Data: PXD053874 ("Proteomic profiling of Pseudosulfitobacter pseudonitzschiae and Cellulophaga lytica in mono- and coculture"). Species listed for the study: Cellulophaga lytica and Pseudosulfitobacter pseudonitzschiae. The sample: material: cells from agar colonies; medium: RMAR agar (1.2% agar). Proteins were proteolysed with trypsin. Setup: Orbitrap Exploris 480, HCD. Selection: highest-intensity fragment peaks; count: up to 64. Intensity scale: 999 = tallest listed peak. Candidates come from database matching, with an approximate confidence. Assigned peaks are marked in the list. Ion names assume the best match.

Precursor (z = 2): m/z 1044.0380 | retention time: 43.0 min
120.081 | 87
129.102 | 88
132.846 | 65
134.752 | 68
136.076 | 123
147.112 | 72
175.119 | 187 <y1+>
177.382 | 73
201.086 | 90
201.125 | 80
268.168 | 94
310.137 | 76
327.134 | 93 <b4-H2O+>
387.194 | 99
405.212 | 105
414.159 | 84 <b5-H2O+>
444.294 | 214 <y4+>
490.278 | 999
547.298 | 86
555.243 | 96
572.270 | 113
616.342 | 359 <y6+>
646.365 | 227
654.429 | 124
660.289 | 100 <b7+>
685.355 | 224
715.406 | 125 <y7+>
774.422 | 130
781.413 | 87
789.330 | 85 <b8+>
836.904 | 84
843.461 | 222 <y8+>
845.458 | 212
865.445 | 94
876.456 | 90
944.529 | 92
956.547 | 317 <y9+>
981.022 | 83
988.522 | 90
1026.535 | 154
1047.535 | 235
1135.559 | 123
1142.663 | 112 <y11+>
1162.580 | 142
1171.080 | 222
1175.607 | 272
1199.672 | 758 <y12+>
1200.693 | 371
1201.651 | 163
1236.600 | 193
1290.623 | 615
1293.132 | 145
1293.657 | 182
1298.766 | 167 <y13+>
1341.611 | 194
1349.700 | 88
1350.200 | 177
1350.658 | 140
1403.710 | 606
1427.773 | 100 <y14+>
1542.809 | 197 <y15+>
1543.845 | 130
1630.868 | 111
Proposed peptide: DASASLDEVGSVLQVGDGIVR
Confidence: very high
PTMs: none
Calculated mass: 2086.0542 Da
Precursor error: +3.5 ppm
Source protein: ATP synthase subunit alpha (atpA, F0RHV5)
Location: 21-41
Taxon: Cellulophaga lytica
Residues the ladder does not order: D1-L6, S11-V12, G16-D17, G18-V20